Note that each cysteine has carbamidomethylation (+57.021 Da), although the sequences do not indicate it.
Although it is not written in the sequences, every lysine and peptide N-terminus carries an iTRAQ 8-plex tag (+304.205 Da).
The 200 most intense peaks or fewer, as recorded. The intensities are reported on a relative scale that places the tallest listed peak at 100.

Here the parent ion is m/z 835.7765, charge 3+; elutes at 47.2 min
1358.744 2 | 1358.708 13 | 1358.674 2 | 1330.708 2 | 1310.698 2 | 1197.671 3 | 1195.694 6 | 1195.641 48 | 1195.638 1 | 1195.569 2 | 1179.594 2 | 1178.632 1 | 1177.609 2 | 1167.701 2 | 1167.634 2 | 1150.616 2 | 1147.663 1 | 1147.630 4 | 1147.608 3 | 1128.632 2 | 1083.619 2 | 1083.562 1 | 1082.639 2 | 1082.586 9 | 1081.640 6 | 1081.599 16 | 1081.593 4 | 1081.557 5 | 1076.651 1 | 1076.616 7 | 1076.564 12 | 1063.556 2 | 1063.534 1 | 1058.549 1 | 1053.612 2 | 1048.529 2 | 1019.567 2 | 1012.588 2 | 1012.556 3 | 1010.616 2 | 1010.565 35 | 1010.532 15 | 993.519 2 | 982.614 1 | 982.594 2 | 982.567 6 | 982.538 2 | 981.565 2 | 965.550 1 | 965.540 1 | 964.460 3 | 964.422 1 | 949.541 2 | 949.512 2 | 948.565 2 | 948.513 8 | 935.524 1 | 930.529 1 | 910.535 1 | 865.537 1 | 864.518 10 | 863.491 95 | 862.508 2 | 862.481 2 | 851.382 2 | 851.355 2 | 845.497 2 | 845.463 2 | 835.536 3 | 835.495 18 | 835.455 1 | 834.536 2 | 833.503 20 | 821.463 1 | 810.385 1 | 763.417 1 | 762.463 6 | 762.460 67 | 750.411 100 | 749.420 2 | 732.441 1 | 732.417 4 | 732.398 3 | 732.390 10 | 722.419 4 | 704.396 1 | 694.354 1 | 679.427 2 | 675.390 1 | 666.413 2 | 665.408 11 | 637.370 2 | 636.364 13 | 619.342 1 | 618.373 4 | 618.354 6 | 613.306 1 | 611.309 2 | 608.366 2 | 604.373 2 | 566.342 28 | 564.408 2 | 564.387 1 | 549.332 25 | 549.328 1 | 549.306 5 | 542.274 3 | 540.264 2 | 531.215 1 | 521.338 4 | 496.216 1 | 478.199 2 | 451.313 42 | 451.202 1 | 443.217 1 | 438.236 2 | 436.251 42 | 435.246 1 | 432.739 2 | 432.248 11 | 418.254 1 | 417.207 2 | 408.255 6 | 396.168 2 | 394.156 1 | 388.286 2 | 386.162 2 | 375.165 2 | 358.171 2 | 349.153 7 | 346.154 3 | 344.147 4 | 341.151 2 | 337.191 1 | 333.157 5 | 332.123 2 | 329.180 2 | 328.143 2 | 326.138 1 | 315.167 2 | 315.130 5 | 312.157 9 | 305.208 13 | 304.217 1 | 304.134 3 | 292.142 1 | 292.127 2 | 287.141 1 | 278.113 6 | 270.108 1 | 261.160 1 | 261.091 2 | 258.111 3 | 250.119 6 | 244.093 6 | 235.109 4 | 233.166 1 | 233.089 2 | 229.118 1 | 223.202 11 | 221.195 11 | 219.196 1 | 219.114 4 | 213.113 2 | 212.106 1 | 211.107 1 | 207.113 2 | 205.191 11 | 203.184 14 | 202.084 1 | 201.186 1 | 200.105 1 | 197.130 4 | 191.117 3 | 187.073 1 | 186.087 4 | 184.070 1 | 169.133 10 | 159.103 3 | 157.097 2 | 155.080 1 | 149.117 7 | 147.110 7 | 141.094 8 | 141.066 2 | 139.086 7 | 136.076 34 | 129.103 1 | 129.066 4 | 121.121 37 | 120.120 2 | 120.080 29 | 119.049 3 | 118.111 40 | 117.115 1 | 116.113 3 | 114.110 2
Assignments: y1 +K at 451.313, y2 +D at 566.342, y3 +V at 665.408, y4 +P at 762.463, y5 +A at 833.503, y6 +D at 948.513, y7 +A at 1019.567, y8 +G at 1076.564, y9 +A at 1147.630, y10 +Y at 1310.698, b1 +M at 436.251, b2 +L at 549.332, b3 +S at 636.364, b4 +N at 750.411, b5 +L at 863.491, b6 +F at 1010.565, b7 +A at 1081.599, b8 +N at 1195.641, b9 +Y at 1358.708, y2-NH3 at 549.306, y6-H2O at 930.529, b3-H2O at 618.354, b4-H2O at 732.398, b5-H2O at 845.497, b6-NH3 at 993.519, b8-H2O at 1177.609, b8-NH3 at 1178.632, a1 at 408.255, a2 at 521.338, a3 at 608.366, a4 at 722.419, a5 at 835.495, a6 at 982.567, a9 at 1330.708, internal AG at 129.066, internal AN at 186.087, internal AD at 187.073, internal LF-CO at 233.166, internal GAD at 244.093, internal NY-CO at 250.119, internal LF at 261.160, internal NY at 278.113, internal YAG at 292.127, internal AGAD at 315.130, internal LSN at 315.167, internal FAN at 333.157, internal FANY at 496.216, imm Y at 136.076, tag reporter at 114.110, tag reporter at 116.113, tag reporter at 117.115, tag reporter at 118.111, tag reporter at 120.120, tag reporter at 121.121, b3 isotope at 637.370, y3 isotope at 666.413, y6 isotope at 949.512
Ranking:
1. MLSNLFANYAGADAPVDK | confident, 99%
Modified residues: only the fixed ones
Formula: C98[13C]14H177N27[15N]2O33S
Theoretical neutral mass: 2504.3195 Da
Precursor mass error: -4.7 ppm
Explained intensity: 60%
Backbone bonds with an ion: 17 of 17
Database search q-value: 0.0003
Order not shown by the fragments: none

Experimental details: Source organism: Felis catus. Conditions of this sample: time: 7 days post-infection. The proteins were cleaved with trypsin. Instrument used: TripleTOF 5600.